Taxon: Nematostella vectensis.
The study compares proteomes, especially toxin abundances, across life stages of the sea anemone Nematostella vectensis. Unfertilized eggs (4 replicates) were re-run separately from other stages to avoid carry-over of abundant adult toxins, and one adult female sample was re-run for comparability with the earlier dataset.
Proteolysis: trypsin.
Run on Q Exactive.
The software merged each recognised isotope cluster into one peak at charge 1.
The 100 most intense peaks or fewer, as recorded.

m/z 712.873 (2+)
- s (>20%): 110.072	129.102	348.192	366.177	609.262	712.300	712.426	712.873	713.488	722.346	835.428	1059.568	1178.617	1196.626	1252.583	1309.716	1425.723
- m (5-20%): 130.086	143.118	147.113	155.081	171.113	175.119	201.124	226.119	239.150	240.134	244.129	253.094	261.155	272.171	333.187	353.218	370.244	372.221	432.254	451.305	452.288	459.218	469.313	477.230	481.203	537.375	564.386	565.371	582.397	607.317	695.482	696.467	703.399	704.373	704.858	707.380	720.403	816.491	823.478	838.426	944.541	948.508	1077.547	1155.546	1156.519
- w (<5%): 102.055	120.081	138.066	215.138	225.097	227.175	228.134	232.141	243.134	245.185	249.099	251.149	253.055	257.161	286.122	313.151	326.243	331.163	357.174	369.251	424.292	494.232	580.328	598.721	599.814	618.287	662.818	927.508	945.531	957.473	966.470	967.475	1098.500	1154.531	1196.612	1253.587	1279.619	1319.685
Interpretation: DLHDQLLLESNK (almost certain)
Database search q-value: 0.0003; Observed mass: 1423.731 Da
Peak identities: 1196.626 (y10); 712.873 (precursor^2); 110.072 (imm H); 129.102 (y1-H2O); 1059.568 (y9); 835.428 (b7); 722.346 (b6); 366.177 (b3); 1178.617 (y10-H2O); 348.192 (y3); 609.262 (b5); 1309.716 (y11); 481.203 (b4); 147.113 (y1); 703.399 (y6); 948.508 (b8); 477.230 (y4); 253.094 (int HD); 261.155 (y2); 201.124 (a2); 130.086 (y1-NH3); 944.541 (y8); 1077.547 (b9); 459.218 (y4-H2O); 244.129 (y2-NH3); 927.508 (y8-NH3); 215.138 (int LE-CO); 251.149 (int LH); 494.232 (int LHDQ); 331.163 (y3-NH3); 225.097 (int HD-CO); 357.174 (int DQL); 243.134 (int LE); 102.055 (imm E); 227.175 (int LL)